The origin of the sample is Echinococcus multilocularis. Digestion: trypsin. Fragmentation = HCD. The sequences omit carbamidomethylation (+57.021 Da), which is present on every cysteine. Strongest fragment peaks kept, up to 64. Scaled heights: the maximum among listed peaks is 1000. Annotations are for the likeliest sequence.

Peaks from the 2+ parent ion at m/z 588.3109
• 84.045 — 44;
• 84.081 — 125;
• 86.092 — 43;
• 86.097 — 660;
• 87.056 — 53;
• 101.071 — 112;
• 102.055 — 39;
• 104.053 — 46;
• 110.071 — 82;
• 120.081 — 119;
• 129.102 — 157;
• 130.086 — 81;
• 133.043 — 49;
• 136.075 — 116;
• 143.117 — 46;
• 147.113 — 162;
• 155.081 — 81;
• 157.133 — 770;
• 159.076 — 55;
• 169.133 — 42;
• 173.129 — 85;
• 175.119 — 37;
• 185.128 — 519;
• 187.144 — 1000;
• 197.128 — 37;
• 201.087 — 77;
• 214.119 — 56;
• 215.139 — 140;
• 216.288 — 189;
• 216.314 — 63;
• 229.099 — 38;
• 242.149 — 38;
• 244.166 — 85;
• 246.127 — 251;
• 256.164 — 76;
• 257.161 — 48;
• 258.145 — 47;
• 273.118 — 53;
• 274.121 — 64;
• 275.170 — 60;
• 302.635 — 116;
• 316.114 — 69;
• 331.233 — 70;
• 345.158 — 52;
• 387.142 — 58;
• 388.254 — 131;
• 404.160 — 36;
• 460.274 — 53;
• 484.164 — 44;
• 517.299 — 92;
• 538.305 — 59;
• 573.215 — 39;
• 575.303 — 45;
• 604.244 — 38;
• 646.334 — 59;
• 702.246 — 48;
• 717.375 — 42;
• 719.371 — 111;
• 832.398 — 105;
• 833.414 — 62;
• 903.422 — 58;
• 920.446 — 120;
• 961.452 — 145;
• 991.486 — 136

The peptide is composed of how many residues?
The peptide is 11 residues long.

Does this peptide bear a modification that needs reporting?
No modification to report.

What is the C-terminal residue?
Residue: lysine (K).

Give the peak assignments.
157.133 = a2 | 86.097 = immonium L/I | 185.128 = b2 | 147.113 = y1 | 129.102 = y1-H2O | 991.486 = y9 | 388.254 = y3 | 84.081 = immonium K-NH3 | 920.446 = y8 | 101.071 = immonium Q | 719.371 = y6 | 517.299 = y4 | 130.086 = y1-NH3 | 201.087 = internal AE | 256.164 = b3 | 833.414 = y7 | 275.170 = y2 | 903.422 = y8-NH3 | 159.076 = internal AS | 87.056 = immonium N | 273.118 = internal ASN | 257.161 = y2-H2O | 258.145 = y2-NH3 | 104.053 = immonium M | 84.045 = immonium E-H2O | 102.055 = immonium E | 242.149 = internal LQ | 404.160 = internal ASNM

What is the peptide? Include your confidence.
ALASNMAELQK
Confidence in the match: 99%
Likely interfering peptide: TIEDAADEAIK [z=2] - 215.139 = b2 | 331.233 = y3 | 460.274 = y4 | 575.303 = y5 | 646.334 = y6 | 717.375 = y7 | 832.398 = y8